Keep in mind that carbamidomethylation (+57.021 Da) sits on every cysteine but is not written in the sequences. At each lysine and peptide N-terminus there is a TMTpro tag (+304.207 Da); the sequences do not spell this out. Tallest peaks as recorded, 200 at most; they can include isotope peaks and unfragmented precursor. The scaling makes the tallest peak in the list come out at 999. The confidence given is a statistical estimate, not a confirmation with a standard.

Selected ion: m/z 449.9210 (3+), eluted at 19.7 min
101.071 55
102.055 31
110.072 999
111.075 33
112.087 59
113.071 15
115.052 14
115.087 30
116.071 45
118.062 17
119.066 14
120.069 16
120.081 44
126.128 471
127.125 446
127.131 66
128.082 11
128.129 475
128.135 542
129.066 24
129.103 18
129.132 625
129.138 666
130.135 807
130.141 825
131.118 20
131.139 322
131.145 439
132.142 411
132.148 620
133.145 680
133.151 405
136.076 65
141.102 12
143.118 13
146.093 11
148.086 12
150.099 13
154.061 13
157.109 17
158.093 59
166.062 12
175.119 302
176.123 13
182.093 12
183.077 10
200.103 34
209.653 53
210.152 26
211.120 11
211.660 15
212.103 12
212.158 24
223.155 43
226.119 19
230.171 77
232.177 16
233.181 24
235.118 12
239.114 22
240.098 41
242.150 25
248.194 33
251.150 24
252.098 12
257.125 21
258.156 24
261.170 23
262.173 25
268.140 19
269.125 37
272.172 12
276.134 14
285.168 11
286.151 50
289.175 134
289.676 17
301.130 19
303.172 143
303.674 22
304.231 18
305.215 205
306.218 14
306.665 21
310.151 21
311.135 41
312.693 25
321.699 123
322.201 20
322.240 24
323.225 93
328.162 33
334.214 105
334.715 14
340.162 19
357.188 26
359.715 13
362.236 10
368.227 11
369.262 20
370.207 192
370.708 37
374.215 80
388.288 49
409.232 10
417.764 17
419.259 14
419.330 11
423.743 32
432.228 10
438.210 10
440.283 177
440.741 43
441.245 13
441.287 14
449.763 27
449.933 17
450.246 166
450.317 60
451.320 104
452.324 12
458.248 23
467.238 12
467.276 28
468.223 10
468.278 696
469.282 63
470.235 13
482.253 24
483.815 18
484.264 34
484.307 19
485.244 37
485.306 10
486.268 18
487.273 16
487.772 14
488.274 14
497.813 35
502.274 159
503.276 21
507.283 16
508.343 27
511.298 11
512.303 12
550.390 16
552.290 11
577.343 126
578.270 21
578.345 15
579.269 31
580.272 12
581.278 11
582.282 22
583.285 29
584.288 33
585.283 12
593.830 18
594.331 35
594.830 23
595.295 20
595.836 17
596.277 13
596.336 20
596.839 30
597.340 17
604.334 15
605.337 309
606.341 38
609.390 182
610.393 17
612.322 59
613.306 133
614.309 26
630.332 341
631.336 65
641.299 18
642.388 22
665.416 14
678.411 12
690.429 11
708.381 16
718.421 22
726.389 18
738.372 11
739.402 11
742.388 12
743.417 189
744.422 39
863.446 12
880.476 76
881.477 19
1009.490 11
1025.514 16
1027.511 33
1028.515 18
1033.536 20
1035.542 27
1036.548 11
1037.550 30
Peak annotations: 110.072 [Imm-H] | 130.141 [reporter ion] | 130.135 [reporter ion] | 468.278 [b1] | 133.145 [reporter ion] | 129.138 [reporter ion] | 129.132 [reporter ion] | 132.148 [reporter ion] | 128.135 [reporter ion] | 128.129 [reporter ion] | 126.128 [reporter ion] | 127.125 [reporter ion] | 131.145 [reporter ion] | 132.142 [reporter ion] | 133.151 [reporter ion] | 630.332 [y5] | 131.139 [reporter ion] | 605.337 [b2] | 175.119 [y1] | 305.215 [tag ion] | 370.207 [internal IQQ] | 743.417 [y6] | 440.283 [a1] | 502.274 [y4] | 613.306 [y5-NH3] | 577.343 [a2] | 374.215 [y3] | 880.476 [y7] | 127.131 [reporter ion] | 631.336 [y5 13C] | 136.076 [Imm-Y] | 469.282 [b1 13C] | 112.087 [Imm-R-NH3] | 158.093 [y1-NH3] | 101.071 [Imm-Q] | 286.151 [y2-NH3] | 223.155 [internal HI-CO] | 440.741 [y7++] | 744.422 [y6 13C] | 606.341 [b2 13C] | 485.244 [y4-NH3] | 200.103 [internal QA] | 484.264 [y4-H2O] | 111.075 [Imm-H 13C] | 328.162 [internal QQA] | 423.743 [b4++] | 357.188 [y3-NH3] | 614.309 [y5-NH3 13C] | 242.150 [internal IQ] | 251.150 [internal HI] | 718.421 [b3] | 503.276 [y4 13C] | 257.125 [internal QQ] | 881.477 [y7 13C] | 726.389 [y6-NH3] | 157.109 [y1-H2O] | 578.345 [a2 13C] | 441.287 [a1 13C] | 306.218 [tag ion 13C] | 441.245 [internal IQQA] | 176.123 [y1 13C] | 359.715 [b3++] | 863.446 [y7-NH3] | 285.168 [y2-H2O] | 690.429 [a3] | 432.228 [y7-NH3++]
What it could be:
1. YHIQQAQR [99%]
Chemical formula: C53[13C]7H95N17[15N]2O16
Monoisotopic mass: 1346.7380 Da
Mass error: +2.4 ppm
Bonds covered: 6 of 7
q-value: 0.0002
Protein: Microphthalmia-associated transcription factor (MITF, O75030)
Location: 129-136
Species: Homo sapiens
Residues whose order the peaks leave open: A6-Q7

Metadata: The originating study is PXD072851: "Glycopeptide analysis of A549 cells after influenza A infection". Sample details: organism: Homo sapiens; influenza A virus; strain: A549; material: cells; fraction: F13. For digestion, trypsin was used. These are HCD spectra.